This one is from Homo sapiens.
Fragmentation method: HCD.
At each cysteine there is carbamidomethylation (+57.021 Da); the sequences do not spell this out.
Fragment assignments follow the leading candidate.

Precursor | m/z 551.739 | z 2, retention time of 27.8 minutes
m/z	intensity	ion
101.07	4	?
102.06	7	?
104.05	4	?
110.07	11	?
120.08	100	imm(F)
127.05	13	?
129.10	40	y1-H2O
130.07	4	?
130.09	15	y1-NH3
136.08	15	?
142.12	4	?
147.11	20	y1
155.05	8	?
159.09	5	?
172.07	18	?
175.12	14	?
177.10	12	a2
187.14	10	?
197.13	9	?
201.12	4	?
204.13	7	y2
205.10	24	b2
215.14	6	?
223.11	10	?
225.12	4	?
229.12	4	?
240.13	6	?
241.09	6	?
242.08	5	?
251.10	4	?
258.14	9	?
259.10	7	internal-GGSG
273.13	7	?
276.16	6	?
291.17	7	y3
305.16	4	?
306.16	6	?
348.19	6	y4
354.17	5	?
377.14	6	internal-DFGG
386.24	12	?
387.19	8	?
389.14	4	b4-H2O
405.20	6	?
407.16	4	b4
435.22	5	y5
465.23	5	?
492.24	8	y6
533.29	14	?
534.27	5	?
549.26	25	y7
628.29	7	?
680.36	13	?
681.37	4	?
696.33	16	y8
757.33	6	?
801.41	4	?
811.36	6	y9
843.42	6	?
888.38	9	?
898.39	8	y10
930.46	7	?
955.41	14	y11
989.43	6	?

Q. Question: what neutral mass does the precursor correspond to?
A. A neutral mass of 1101.463 Da follows from (m/z − 1.00728) × 2.

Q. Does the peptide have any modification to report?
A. No, there is none to report.

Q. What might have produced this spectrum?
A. FGSDFGGSGSGK (confidence 0.90)